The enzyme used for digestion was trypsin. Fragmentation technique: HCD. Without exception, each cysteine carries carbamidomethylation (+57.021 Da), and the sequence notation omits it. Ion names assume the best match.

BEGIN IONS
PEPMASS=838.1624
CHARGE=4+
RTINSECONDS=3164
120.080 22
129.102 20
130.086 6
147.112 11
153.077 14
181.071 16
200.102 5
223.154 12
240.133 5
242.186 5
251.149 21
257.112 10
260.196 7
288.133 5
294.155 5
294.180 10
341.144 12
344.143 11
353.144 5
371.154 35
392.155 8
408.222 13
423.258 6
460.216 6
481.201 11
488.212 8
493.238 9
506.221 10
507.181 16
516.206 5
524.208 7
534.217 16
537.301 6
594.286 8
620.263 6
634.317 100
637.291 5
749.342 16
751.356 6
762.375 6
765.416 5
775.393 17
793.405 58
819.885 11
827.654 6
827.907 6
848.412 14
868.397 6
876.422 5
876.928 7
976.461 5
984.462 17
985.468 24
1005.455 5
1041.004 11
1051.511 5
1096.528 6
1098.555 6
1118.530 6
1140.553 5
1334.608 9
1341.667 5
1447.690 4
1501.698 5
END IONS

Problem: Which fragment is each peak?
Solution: 147.112 -> y1; 294.180 -> y2; 408.222 -> y3; 634.317 -> y5; 749.342 -> y6; 848.412 -> y7; 985.468 -> y8; 493.238 -> y8^2+; 1098.555 -> y9; 1341.667 -> y11; 1501.698 -> y12; 751.356 -> y12^2+; 819.885 -> y13^2+; 876.422 -> y14^2+; 984.462 -> y16^2+; 1041.004 -> y17^2+; 1140.553 -> y19^2+; 181.071 -> b1; 294.155 -> b2; 524.208 -> b4; 637.291 -> b5; 129.102 -> y1-H2O; 130.086 -> y1-NH3; 1096.528 -> y18-NH3^2+; 153.077 -> a1; 200.102 -> int. AQ; 223.154 -> int. LH-CO; 242.186 -> int. LK; 251.149 -> int. LH; 341.144 -> int. PEN; 344.143 -> int. LDD; 488.212 -> int. PENF; 120.080 -> immonium F; 876.928 -> y14^2+ iso1

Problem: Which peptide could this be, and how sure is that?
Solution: (carb)-HLDDLKGTFAQLSELHCDKLHVDPENFK
ID confidence: 99%

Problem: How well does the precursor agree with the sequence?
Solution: Taking 838.1622 as the calculated m/z, the error equals +0.2 ppm.

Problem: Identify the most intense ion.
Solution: The ion observed at m/z 634.317 is y5. It represents the last 5 residues (PENFK), charge 1+.